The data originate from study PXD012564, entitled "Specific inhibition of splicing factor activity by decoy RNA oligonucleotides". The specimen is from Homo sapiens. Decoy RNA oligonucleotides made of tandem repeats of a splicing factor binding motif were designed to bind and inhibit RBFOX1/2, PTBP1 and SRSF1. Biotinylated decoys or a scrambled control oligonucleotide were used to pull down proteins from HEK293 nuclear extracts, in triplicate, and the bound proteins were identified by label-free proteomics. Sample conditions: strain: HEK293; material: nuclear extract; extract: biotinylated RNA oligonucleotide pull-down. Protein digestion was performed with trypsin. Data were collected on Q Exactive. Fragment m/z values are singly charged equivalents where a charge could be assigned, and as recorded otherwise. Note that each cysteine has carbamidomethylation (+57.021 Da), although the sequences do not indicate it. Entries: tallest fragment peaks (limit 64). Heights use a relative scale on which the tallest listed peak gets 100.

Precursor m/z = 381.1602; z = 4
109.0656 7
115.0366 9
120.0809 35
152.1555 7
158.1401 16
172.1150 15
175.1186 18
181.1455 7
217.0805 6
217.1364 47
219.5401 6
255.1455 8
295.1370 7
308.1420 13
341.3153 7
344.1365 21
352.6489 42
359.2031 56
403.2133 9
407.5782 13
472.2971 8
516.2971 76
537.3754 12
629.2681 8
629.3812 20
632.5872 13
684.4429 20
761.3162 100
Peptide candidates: unassigned